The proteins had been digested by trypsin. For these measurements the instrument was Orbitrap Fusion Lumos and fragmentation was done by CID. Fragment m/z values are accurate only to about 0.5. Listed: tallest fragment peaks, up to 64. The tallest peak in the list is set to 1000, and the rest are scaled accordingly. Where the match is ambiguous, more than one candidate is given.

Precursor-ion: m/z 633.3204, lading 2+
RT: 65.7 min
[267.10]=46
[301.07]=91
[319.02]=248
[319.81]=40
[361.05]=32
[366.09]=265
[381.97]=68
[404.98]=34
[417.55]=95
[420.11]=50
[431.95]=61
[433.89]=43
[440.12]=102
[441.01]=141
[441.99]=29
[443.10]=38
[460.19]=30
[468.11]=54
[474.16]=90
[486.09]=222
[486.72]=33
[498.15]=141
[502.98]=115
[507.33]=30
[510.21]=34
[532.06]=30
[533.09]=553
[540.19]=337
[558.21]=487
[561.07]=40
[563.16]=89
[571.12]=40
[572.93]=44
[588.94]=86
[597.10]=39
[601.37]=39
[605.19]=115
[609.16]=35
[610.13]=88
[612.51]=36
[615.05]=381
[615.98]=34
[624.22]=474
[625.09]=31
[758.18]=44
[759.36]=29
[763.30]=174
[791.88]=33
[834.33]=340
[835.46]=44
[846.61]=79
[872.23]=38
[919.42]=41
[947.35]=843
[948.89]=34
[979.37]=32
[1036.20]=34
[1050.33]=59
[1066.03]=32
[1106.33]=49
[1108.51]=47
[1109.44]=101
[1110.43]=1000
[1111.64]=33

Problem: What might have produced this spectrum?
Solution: (+304.21)-EEAEALYH
Estimated confidence: 98%

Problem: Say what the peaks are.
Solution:
301.07  y2-18
319.02  y2
502.98  y4
563.16  b2
624.22  precursor-18^2
763.30  b4
834.33  b5
835.46  b5 13C
919.42  a6
947.35  b6
1110.43  b7